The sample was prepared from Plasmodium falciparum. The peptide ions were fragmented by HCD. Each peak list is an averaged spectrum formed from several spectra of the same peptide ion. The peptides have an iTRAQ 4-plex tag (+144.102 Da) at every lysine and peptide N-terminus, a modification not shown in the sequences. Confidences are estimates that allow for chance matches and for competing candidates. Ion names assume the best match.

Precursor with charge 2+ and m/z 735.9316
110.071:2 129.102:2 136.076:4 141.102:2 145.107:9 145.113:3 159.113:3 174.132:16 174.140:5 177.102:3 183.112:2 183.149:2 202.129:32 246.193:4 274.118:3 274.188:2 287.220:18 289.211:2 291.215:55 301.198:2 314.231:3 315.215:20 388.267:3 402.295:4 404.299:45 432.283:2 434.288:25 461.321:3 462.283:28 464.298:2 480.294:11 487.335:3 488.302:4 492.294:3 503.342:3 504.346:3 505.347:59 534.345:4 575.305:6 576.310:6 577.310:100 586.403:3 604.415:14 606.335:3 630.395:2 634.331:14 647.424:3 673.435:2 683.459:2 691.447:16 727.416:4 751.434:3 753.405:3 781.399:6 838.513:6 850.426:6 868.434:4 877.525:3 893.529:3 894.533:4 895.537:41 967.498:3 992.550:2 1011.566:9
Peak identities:
291.22,y1+
404.30,y2+
505.35,y3+
604.42,y4+
691.45,y5+
838.51,y6+
895.54,y7+
202.13,b1+
315.22,b2+
462.28,b3+
274.19,y1-NH3+
487.34,y3-H2O+
586.40,y4-H2O+
673.44,y5-H2O+
877.53,y7-H2O+
992.55,y8-NH3+
850.43,b7-NH3+
287.22,a2+
434.29,a3+
727.42,precursor-NH3++
145.11,tag ion
Interpretation: GIFNGFSVTLK, very high, 99%
Modifications: only the fixed ones; Monoisotopic mass: 1469.8486 Da; Bond coverage: 10 of 10; Order not shown by the fragments: none